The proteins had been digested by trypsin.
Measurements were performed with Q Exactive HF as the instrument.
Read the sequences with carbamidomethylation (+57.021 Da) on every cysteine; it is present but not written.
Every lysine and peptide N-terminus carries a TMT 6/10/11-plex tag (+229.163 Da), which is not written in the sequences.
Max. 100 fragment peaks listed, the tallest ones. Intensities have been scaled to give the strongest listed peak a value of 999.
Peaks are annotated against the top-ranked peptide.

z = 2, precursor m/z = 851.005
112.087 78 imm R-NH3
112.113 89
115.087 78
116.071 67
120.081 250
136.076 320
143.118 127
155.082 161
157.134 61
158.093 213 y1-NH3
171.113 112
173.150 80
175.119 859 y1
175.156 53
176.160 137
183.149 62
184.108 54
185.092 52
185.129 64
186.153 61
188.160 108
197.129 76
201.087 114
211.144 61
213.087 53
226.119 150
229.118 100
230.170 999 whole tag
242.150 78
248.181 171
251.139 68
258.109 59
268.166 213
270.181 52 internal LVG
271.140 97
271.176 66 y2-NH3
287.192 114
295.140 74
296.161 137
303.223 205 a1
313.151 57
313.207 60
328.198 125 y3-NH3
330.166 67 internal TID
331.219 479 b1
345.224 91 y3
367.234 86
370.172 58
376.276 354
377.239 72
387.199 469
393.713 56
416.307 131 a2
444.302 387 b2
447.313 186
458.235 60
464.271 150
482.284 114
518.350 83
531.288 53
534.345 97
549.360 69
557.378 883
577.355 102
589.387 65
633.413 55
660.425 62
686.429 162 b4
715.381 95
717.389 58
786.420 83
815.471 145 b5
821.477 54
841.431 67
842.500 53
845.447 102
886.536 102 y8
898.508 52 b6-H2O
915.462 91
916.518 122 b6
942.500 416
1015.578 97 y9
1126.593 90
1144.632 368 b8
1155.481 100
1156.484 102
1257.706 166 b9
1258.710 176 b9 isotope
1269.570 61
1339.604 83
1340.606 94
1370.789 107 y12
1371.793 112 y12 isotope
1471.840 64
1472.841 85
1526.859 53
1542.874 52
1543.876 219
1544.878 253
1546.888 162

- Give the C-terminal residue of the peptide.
  R (arginine).

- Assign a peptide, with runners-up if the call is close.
  TIIEETIDLVGLR
Match probability: 0.99
Further peaks fit a co-eluting peptide: FSLPFPLVADPDR, charge 2, m/z 851.97; its peaks: 387.199 [y3], 464.271 [b2], 577.355 [b3], 821.477 [b5], 1126.593 [y10]